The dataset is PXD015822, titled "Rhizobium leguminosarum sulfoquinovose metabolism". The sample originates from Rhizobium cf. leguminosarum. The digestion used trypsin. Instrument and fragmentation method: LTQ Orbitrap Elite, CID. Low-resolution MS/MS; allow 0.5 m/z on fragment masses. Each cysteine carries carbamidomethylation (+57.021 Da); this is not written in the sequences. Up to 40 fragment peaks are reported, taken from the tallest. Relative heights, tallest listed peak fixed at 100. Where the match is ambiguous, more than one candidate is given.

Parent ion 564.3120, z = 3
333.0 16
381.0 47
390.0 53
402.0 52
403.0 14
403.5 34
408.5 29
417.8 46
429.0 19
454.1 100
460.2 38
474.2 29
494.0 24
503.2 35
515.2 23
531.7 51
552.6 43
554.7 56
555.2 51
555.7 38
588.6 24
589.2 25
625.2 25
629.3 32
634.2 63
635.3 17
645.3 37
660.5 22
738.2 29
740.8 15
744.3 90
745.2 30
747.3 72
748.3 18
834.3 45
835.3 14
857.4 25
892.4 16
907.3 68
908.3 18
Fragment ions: 515.2 (y4); 629.3 (y5 +N); 744.3 (y6 +D); 857.4 (y7 +I); 429.0 (y7^2+); 740.8 (y13^2+); 834.3 (b8); 417.8 (b8^2+); 474.2 (b9^2+ +I); 531.7 (b10^2+ +D); 589.2 (b11^2+ +N); 645.3 (b12^2+ +I); 745.2 (y6 iso1); 835.3 (b8 iso1)
ID: PLSHQGTLIDNIQVR
Match probability: 0.90
Modifications: none | Calculated mass: 1689.9162 Da | Precursor mass error: -1.2 ppm | Share of listed intensity explained: 32% | Bond coverage: 6 of 14 | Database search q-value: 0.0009 | Residues the ladder does not order: P1-L2, S3-L8, Q13-R15